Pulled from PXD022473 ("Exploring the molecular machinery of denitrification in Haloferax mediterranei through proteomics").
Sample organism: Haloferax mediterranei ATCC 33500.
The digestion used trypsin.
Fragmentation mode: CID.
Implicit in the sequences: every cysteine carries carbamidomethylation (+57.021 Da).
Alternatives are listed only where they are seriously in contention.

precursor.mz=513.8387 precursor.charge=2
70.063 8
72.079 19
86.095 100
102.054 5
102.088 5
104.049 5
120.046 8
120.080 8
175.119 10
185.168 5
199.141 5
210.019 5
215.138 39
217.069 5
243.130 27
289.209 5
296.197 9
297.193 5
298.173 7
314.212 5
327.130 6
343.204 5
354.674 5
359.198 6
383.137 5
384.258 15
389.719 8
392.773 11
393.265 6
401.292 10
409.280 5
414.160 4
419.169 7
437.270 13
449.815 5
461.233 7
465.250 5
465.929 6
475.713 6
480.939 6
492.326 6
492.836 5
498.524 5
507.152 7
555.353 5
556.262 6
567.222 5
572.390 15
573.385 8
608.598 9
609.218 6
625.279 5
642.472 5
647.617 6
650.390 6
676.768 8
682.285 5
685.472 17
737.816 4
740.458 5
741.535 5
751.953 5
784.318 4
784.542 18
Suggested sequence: EIVIK[+43.0058]IIR - fairly high, 90%
Mods: carbamylation on K5
Chemical formula: C47H87N13O12
Theoretical neutral mass: 1025.6597 Da
From protein: HGPRTase-like protein (apt2, I3R3H9)
Residues: 40-47
Taxon: Haloferax mediterranei
Observed mass: 1025.663 Da
Peak identities:
175.119: y1
401.292: y3
572.390: y4
685.472: y5
784.542: y6
392.773: y6^2
384.258: y3-NH3
102.054: a1
215.138: a2
314.212: a3
86.095: imm L/I